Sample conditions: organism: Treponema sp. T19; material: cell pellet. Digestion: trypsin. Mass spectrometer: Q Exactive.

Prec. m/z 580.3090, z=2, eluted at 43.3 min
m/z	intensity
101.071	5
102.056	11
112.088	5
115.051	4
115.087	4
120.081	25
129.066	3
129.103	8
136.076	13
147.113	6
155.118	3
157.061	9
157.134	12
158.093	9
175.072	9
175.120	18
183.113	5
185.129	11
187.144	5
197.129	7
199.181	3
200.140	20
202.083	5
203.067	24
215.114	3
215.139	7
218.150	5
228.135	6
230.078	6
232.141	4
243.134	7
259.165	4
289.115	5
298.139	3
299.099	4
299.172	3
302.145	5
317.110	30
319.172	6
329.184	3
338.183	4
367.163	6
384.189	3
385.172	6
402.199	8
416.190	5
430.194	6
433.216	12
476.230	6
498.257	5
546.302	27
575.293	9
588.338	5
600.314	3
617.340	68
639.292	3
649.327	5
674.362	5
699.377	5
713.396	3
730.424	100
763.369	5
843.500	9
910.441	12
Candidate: SDNILALNSGR (99%)
Calculated mass: 1158.5993 Da
Precursor error: +3.6 ppm
Explained intensity: 66%
Measured neutral mass: 1158.603 Da
Stretches of unproven order: S1-D2
Explained peaks: 112.088 -> R-NH3 immonium, 157.134 -> LA-CO internal, 158.093 -> y1-NH3, 175.072 -> a2, 175.120 -> y1, 185.129 -> LA internal, 200.140 -> NI-CO internal, 202.083 -> NS internal, 203.067 -> b2, 215.114 -> y2-NH3, 228.135 -> NI internal, 230.078 -> DN internal, 232.141 -> y2, 289.115 -> a3, 299.099 -> b3-H2O, 299.172 -> ALN internal, 302.145 -> y3-NH3, 317.110 -> b3, 319.172 -> y3, 402.199 -> a4, 416.190 -> y4-NH3, 430.194 -> b4, 433.216 -> y4, 546.302 -> y5, 600.314 -> y6-NH3, 617.340 -> y6, 713.396 -> y7-NH3, 730.424 -> y7, 843.500 -> y8